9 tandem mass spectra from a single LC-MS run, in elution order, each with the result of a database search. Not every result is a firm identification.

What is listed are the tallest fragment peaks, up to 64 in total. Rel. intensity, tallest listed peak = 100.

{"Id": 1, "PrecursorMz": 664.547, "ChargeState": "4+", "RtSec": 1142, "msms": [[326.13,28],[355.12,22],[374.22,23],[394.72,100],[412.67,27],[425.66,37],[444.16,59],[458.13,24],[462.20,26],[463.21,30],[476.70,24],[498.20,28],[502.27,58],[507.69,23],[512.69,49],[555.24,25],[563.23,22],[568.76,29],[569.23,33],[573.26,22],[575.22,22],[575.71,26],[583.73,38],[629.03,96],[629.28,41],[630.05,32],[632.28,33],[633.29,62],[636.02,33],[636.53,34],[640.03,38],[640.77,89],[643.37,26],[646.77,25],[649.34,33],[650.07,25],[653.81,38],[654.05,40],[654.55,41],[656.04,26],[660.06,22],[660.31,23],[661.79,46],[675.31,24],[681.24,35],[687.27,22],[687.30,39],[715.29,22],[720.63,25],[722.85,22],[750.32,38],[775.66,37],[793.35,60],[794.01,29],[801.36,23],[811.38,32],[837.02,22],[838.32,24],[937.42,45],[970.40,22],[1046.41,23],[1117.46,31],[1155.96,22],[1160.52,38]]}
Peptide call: unknown

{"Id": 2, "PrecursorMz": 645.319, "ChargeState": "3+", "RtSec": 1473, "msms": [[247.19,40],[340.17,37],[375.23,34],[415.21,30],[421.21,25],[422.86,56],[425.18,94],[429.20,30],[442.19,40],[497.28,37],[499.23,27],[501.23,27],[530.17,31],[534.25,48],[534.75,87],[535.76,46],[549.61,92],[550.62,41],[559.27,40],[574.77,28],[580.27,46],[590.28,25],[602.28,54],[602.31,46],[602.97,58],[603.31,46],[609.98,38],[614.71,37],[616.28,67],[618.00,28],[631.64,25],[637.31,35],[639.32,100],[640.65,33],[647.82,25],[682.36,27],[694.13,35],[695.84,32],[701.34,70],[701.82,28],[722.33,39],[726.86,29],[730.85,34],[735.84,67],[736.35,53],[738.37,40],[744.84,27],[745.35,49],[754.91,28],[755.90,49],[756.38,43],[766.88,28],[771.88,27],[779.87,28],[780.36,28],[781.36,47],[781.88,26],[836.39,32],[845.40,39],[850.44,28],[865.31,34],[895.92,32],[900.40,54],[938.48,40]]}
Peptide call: unknown

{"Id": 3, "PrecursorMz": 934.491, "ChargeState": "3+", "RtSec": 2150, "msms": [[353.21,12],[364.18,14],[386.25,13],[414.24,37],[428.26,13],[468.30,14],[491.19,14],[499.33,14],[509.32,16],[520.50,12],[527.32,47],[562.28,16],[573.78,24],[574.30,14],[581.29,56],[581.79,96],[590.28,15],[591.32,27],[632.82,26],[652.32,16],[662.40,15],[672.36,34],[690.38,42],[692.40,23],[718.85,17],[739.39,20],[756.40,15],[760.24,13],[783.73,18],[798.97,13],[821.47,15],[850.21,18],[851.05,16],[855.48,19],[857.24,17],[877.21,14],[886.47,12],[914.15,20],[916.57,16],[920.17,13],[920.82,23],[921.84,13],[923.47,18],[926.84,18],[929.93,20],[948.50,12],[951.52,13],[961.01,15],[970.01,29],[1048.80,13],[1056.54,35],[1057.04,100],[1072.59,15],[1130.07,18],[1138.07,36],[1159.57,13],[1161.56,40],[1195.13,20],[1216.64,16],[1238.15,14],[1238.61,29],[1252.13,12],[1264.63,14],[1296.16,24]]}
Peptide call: LVNSLYPDGSKPVK(carb)VPENPPSM(ox)VFK
Probability: 20%
Runners-up: LVNSLYPDGSK(carb)PVKVPENPPSM(ox)VFK, 15%; another sequence or form, 65%
Positional isomers that this scan does not fully resolve.
Fragment ions for the first candidate: 1161.56 y10 | 581.29 y10^2 | 1056.54 y19^2 | 1138.07 y20^2 | 414.24 b4 | 527.32 b5 | 690.38 b6 | 672.36 b6-H2O

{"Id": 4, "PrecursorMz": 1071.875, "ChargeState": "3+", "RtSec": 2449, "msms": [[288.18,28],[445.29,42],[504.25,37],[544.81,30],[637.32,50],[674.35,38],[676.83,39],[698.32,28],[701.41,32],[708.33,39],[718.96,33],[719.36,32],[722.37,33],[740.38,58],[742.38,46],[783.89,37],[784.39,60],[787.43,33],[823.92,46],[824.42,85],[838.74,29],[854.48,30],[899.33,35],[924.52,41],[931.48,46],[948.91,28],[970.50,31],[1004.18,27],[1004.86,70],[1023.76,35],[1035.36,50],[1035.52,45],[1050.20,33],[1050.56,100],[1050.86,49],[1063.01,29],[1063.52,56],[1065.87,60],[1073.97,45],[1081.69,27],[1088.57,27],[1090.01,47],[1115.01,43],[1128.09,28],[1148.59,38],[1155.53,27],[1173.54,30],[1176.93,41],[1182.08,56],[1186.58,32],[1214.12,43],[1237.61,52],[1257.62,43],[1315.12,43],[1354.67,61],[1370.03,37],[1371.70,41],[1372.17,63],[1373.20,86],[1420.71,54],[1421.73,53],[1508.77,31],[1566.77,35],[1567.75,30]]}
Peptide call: TTGIVLDSGDGVTHNVPIYEGYALPHAIM(ox)R selected as M+1
Probability: 20%
Runners-up: TTGIVLDSGDGVTHN(deam)VPIYEGYALPHAIM(ox)R, 10%; another sequence or form, 70%
A deamidated peptide is hard to tell from a heavier isotope of the unmodified one.
Fragment ions for the first candidate: 740.38 y6 | 924.52 y8 | 637.32 y11^2 | 823.92 y14^2 | 1420.71 y26^2 | 1004.18 y28^3 | 787.43 b8 | 1566.77 b16 | 783.89 b16^2 | 970.50 b19^2 | 1063.52 b21^2 | 1050.20 p-CH4SO^3 | 1065.87 p-NH3^3 | 784.39 b16^2+i | 824.42 y14^2+i

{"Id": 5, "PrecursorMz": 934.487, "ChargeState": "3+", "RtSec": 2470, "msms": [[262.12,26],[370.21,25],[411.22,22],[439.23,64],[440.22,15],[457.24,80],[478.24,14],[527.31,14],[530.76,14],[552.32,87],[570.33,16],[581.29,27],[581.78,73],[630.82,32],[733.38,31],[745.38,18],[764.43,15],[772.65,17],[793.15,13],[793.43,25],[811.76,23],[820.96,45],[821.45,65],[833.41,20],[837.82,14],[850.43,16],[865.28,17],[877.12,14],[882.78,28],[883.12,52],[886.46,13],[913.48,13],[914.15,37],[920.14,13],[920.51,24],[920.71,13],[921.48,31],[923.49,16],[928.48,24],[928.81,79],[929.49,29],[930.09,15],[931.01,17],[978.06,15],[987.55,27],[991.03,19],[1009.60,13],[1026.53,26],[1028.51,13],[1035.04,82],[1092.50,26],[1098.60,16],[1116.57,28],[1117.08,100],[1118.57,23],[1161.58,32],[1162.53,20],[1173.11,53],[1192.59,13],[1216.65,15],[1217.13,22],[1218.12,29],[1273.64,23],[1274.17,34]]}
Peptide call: (carb)-LVNSLYPDGSKPVKVPENPPSM(ox)VFK
Probability: 30%
Runners-up: another sequence or form, 70%
Fragment ions: 411.22 y7^2 | 1161.58 y10 | 581.29 y10^2 | 630.82 y11^2 | 1035.04 y19^2 | 1116.57 y20^2 | 1173.11 y21^2 | 1273.64 y23^2 | 370.21 b3 | 457.24 b4 | 570.33 b5 | 733.38 b6 | 820.96 b15^2 | 991.03 b18^2 | 1026.53 y19-NH3^2 | 439.23 b4-H2O | 552.32 b5-H2O | 928.48 p-H2O^3 | 928.81 p-NH3^3

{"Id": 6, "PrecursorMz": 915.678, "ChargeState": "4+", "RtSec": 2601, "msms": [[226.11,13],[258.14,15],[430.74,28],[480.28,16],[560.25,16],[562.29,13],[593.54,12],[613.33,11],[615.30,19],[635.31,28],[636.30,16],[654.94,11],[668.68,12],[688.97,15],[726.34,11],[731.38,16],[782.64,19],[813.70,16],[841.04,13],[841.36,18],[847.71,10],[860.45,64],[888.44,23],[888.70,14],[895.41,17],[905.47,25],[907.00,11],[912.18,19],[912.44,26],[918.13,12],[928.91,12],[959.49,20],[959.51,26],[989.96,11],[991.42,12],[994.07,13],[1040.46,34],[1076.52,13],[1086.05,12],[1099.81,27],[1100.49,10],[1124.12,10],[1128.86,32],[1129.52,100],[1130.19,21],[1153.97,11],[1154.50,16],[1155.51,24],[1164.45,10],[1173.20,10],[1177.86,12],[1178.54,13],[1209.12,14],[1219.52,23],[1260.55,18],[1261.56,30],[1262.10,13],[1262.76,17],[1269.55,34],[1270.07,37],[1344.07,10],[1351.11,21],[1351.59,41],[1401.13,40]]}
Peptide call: C(cam)C(cam)TESLVN(-nh3)RRPC(cam)FSDLTLDETYVPKPFDEK
Probability: 30%
Runners-up: another sequence or form, 70%
Fragment ions: 635.31 y5 | 860.45 y7 | 959.51 y8 | 1040.46 b17^2 | 1154.50 b19^2 | 1269.55 b21^2 | 1351.11 b22^2 | 1128.86 b28^3 | 258.14 y2-H2O | 1260.55 b21-H2O^2

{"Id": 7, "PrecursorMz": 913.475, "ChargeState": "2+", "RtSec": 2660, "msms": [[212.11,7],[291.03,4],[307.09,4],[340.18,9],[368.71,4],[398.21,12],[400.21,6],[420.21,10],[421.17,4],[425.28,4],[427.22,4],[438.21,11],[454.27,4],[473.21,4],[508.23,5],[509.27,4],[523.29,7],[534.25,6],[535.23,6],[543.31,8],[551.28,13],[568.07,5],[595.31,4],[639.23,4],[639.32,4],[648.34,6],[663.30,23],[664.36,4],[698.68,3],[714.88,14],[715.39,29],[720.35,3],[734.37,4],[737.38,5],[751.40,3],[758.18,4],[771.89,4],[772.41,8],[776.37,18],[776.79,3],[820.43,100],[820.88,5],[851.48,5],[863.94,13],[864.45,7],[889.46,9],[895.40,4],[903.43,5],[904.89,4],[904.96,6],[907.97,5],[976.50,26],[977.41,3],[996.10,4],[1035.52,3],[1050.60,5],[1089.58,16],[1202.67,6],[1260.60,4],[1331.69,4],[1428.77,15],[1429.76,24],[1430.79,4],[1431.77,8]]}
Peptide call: VSPNPELLSLLQN(deam)SEGK
Probability: 50%
Runners-up: VSPNPELLSLLQ(deam)NSEGK, 45%
Positional isomers that this scan does not fully resolve.
Fragment ions for the first candidate: 420.21 y4 | 535.23 y5 | 663.30 y6 | 776.37 y7 | 889.46 y8 | 976.50 y9 | 1089.58 y10 | 1202.67 y11 | 1331.69 y12 | 1428.77 y13 | 714.88 y13^2 | 771.89 y14^2 | 820.43 y15^2 | 863.94 y16^2 | 398.21 b4 | 737.38 b7 | 1050.60 b10 | 720.35 b7-NH3 | 904.96 p-NH3^2 | 664.36 int. PNPELL | 1429.76 y13+i

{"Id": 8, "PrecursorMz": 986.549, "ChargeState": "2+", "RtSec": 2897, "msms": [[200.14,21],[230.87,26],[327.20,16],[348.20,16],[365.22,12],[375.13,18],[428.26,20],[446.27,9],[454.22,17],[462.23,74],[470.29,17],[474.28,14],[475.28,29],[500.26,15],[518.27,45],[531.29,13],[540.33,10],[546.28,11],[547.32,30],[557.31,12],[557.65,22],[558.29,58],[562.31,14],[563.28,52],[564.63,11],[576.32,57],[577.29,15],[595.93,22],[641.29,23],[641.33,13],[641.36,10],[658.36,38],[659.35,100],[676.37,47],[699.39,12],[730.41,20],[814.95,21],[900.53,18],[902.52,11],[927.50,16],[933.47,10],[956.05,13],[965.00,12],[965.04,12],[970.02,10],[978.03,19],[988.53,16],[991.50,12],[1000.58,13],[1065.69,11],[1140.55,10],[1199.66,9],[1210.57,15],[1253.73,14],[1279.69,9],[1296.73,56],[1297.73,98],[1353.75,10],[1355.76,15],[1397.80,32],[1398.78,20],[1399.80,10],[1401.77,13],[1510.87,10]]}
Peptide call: TFVNITPAEVGILVGK(carb)DR
Probability: 40%
Runners-up: another sequence or form, 60%
Fragment ions: 518.27 y4 | 730.41 y6 | 900.53 y8 | 1199.66 y11 | 1296.73 y12 | 1397.80 y13 | 699.39 y13^2 | 1510.87 y14 | 462.23 b4 | 676.37 b6 | 1355.76 b13 | 500.26 y4-H2O | 1279.69 y12-NH3 | 927.50 y17-NH3^2 | 557.31 b5-H2O | 558.29 b5-NH3 | 658.36 b6-H2O | 659.35 b6-NH3 | 978.03 p-NH3^2 | 327.20 int. VNI

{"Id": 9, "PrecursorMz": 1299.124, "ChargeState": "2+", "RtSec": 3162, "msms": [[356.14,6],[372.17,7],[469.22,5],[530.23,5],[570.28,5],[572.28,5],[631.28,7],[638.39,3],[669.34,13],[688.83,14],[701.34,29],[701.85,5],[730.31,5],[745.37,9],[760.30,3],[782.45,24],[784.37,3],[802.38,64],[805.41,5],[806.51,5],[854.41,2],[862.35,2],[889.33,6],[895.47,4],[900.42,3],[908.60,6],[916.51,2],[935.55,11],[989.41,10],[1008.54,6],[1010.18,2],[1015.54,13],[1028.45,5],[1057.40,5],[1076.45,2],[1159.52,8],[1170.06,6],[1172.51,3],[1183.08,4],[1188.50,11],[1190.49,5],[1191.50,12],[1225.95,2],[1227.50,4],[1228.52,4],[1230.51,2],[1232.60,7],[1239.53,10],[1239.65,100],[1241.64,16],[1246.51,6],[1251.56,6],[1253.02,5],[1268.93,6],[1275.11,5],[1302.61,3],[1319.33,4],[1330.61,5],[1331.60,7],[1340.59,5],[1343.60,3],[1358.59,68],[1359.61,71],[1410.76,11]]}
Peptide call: EAMQQADDWLGIPQVITPEEIVD
Probability: 60%
Runners-up: another sequence or form, 40%
Fragment ions: 701.34 y6 | 802.38 y7 | 1239.65 y11 | 889.33 b8 | 1188.50 b10 | 1358.59 b12 | 784.37 y7-H2O | 1057.40 b9-H2O | 1227.50 b11-H2O | 1340.59 b12-H2O | 1330.61 a12

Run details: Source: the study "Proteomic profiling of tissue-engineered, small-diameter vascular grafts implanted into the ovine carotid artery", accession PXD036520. Sample origin: Ovis aries. Peptides were generated by digestion with trypsin. Measured on timsTOF Pro.